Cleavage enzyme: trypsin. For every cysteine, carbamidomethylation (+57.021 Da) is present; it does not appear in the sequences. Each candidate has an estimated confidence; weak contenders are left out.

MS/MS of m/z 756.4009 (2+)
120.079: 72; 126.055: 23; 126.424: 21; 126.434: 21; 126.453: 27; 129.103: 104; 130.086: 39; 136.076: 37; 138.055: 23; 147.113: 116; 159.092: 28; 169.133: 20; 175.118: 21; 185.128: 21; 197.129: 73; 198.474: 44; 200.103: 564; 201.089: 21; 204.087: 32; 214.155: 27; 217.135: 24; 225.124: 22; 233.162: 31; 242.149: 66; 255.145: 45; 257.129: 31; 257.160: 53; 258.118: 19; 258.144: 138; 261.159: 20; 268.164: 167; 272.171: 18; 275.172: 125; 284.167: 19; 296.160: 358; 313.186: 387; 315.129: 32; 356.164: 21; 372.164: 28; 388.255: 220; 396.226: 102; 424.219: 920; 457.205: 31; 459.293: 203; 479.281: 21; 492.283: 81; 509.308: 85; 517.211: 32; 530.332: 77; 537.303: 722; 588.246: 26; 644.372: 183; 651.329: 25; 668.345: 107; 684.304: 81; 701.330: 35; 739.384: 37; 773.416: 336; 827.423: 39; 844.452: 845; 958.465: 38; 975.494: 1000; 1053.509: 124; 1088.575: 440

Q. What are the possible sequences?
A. [-17.0265]-QLAQLMAENAALQK
ID confidence: near certain

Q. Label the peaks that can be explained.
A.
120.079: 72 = unknown; 126.055: 23 = unknown; 126.424: 21 = unknown; 126.434: 21 = unknown; 126.453: 27 = unknown; 129.103: 104 = y1-H2O; 130.086: 39 = y1-NH3; 136.076: 37 = unknown; 138.055: 23 = unknown; 147.113: 116 = y1; 159.092: 28 = unknown; 169.133: 20 = unknown; 175.118: 21 = unknown; 185.128: 21 = int LA; 197.129: 73 = a2; 198.474: 44 = unknown; 200.103: 564 = int AQ; 201.089: 21 = int AE; 204.087: 32 = unknown; 214.155: 27 = int QL-CO; 217.135: 24 = unknown; 225.124: 22 = b2; 233.162: 31 = unknown; 242.149: 66 = int QL; 255.145: 45 = unknown; 257.129: 31 = unknown; 257.160: 53 = y2-H2O; 258.118: 19 = unknown; 258.144: 138 = y2-NH3; 261.159: 20 = unknown; 268.164: 167 = a3; 272.171: 18 = unknown; 275.172: 125 = y2; 284.167: 19 = unknown; 296.160: 358 = b3; 313.186: 387 = int LAQ; 315.129: 32 = int AEN; 356.164: 21 = unknown; 372.164: 28 = unknown; 388.255: 220 = y3; 396.226: 102 = a4; 424.219: 920 = b4; 457.205: 31 = unknown; 459.293: 203 = y4; 479.281: 21 = unknown; 492.283: 81 = unknown; 509.308: 85 = a5; 517.211: 32 = unknown; 530.332: 77 = y5; 537.303: 722 = b5; 588.246: 26 = unknown; 644.372: 183 = y6; 651.329: 25 = unknown; 668.345: 107 = b6; 684.304: 81 = unknown; 701.330: 35 = unknown; 739.384: 37 = b7; 773.416: 336 = y7; 827.423: 39 = y8-NH3; 844.452: 845 = y8; 958.465: 38 = y9-NH3; 975.494: 1000 = y9; 1053.509: 124 = b10; 1088.575: 440 = y10